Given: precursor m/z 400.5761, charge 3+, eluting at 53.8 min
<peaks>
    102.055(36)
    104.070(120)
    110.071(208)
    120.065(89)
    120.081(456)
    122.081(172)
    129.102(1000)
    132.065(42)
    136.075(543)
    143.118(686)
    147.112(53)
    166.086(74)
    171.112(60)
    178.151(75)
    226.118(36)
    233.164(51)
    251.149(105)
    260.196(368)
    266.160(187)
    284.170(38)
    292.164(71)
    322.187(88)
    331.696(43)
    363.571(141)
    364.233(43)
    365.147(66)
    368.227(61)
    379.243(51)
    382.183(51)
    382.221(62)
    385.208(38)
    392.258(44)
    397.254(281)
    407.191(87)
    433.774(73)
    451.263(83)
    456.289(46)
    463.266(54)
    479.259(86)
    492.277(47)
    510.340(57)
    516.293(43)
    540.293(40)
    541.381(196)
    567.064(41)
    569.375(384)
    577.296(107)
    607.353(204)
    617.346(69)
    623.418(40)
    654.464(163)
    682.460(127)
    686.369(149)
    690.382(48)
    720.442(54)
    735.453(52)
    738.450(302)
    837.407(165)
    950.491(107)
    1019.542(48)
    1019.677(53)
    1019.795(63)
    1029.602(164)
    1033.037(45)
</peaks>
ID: GLYKDLLHKI
Assignment confidence: 0.99
Modifications: none; Chemical formula: C57H94N14O14; Theoretical neutral mass: 1198.7074 Da; Source protein: Sodium-dependent phosphate transporter 2 (SLC20A2, Q08357); Neutral mass: 1198.706 Da; Stretches of unproven order: G1-L2, K9-I10
Fragment matches: 110.071 = imm(H); 136.075 = imm(Y); 143.118 = a2; 171.112 = b2; 260.196 = y2; 364.233 = internal-LLH; 379.243 = y3-H2O; 397.254 = y3; 407.191 = internal-YKD; 433.774 = y7++; 479.259 = internal-DLLH; 510.340 = y4; 577.296 = b5; 623.418 = y5; 690.382 = b6; 720.442 = y6-H2O; 738.450 = y6; 1029.602 = y8

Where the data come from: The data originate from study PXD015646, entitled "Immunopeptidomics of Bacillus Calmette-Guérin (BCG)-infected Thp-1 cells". Conditions of this sample: organism: Homo sapiens infected with Mycobacterium bovis BCG; strain: THP-1; material: macrophage-like cells (PMA-differentiated); treatment: infection with BCG-GFP; extract: HLA class I-bound peptides (W6/32 immunoprecipitation); fraction: pooled odd HPLC fractions. The peptides under study were measured in the absence of a protease digestion step. Which instrument? Orbitrap Fusion Lumos.